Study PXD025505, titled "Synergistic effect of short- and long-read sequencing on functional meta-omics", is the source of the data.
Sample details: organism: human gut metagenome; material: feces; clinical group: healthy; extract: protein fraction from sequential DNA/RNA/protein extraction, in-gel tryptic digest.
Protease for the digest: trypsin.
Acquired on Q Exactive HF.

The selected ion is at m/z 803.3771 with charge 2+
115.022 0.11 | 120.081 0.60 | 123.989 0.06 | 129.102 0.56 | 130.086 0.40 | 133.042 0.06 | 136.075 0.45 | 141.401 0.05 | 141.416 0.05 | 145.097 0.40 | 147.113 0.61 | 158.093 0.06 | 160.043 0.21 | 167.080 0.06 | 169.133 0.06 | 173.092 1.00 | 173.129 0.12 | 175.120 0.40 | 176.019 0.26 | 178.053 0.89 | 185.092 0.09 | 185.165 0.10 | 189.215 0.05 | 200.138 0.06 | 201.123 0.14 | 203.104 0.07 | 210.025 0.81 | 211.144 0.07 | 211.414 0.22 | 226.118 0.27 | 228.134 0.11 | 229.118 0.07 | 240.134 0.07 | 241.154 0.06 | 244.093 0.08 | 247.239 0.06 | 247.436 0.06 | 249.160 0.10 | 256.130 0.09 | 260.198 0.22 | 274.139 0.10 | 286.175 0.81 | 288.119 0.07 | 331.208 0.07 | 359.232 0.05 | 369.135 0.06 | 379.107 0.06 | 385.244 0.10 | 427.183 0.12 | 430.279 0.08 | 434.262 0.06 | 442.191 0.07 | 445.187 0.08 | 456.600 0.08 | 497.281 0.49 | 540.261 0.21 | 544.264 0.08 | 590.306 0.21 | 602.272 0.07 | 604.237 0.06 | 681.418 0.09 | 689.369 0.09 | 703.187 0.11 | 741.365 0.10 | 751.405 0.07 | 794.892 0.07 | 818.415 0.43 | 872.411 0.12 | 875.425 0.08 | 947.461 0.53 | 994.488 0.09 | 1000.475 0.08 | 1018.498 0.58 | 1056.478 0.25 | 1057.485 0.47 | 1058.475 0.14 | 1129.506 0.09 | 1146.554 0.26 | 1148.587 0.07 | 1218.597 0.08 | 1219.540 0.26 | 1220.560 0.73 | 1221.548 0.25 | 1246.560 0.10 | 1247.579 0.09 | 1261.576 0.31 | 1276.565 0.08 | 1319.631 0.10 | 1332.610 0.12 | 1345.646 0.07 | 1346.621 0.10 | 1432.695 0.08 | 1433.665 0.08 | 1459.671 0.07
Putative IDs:
  TATADQAEEVCAQIR, 99%
Modifications: none | Molecular formula: C64H108N20O26S | Precursor mass error: -4.2 ppm | Explained intensity: 26% | Neutral mass: 1604.740 Da | Residues the ladder does not order: T1-A2, C11-I14
Annotation:
| m/z | ion |
|---|---|
| 175.120 | y1 +R |
| 590.306 | y5 |
| 689.369 | y6 +V |
| 818.415 | y7 +E |
| 947.461 | y8 +E |
| 1018.498 | y9 +A |
| 1146.554 | y10 +Q |
| 1261.576 | y11 +D |
| 1332.610 | y12 +A |
| 1433.665 | y13 +T |
| 173.092 | b2 +TA |
| 274.139 | b3 +T |
| 158.093 | y1-NH3 |
| 1000.475 | y9-H2O |
| 256.130 | b3-H2O |
| 442.191 | b5-H2O |
| 145.097 | a2 |
| 288.119 | internal TAD |